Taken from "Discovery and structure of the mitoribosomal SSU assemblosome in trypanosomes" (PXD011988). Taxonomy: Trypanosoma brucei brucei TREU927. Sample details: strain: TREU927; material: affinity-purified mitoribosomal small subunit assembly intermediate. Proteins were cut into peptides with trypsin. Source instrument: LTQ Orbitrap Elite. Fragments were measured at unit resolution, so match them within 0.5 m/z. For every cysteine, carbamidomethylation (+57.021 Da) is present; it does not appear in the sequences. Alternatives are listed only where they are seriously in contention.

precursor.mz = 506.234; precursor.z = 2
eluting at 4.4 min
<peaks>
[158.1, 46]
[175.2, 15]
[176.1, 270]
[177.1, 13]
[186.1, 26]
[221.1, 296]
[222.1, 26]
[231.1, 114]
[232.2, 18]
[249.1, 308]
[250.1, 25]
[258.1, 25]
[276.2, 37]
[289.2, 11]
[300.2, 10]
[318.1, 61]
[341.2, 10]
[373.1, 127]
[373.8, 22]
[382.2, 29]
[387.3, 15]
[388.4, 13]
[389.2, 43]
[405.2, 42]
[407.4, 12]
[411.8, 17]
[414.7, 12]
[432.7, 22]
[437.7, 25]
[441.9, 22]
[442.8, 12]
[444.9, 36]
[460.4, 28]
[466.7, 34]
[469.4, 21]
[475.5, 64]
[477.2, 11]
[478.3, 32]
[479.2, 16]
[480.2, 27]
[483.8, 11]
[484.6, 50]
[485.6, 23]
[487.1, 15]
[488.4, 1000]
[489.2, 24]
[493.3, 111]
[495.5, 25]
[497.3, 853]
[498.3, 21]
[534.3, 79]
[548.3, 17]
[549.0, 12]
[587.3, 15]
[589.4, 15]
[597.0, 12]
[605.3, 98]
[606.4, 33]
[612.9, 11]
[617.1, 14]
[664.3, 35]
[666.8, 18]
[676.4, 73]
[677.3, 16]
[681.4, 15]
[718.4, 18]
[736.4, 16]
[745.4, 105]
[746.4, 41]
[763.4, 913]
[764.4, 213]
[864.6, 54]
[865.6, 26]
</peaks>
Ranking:
1) FTSAAEEEK, probability 0.99
Modified residues: none | Elemental formula: C43H66N10O18 | Backbone bonds with an ion: 7 of 8 | Organism: Trypanosoma brucei | Precursor neutral mass: 1010.453 Da
Interpreted peaks: 276.2 is y2; 405.2 is y3; 534.3 is y4; 605.3 is y5; 676.4 is y6; 763.4 is y7; 382.2 is y7^2; 432.7 is y8^2; 249.1 is b2; 478.3 is b5; 258.1 is y2-H2O; 745.4 is y7-H2O; 373.1 is y7-H2O^2; 231.1 is b2-H2O; 318.1 is b3-H2O; 389.2 is b4-H2O; 221.1 is a2; 497.3 is p-H2O^2; 606.4 is y5 isotope; 677.3 is y6 isotope; 764.4 is y7 isotope